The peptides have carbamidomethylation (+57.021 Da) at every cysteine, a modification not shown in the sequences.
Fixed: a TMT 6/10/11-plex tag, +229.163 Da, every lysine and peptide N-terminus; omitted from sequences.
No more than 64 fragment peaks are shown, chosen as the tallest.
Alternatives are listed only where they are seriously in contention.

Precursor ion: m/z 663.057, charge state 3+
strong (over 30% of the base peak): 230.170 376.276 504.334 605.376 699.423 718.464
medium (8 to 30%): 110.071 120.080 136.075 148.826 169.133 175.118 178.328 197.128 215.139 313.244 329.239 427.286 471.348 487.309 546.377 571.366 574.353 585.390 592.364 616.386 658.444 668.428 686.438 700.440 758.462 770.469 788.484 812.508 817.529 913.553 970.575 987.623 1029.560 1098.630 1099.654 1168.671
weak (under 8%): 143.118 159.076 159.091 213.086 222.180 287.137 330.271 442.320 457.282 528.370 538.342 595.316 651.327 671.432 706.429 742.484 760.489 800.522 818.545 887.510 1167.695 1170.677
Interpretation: VLEQLTGQTPVFS(-h2o)K, 90%
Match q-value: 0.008 | Protein: Large ribosomal subunit protein uL5 (RPL11, P62913) | Measured neutral mass: 1986.149 Da | Order not shown by the fragments: P10-V11, F12-S13
Fragment matches: 376.276 is y1, 592.364 is y3, 788.484 is y5, 329.239 is b1, 442.320 is b2, 571.366 is b3, 699.423 is b4, 812.508 is b5, 913.553 is b6, 970.575 is b7, 1098.630 is b8, 427.286 is y2-18, 574.353 is y3-18, 770.469 is y5-18, 671.432 is a4, 287.137 is int(TGQ), 120.080 is imm. F, 230.170 is whole tag

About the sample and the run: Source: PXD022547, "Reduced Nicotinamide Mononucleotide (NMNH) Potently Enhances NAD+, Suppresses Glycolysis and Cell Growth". Sample from Homo sapiens. Experimental condition: material: cultured cells. The peptides come from proteins digested with trypsin. Fragment spectra were generated by HCD and measured on Orbitrap Fusion Lumos.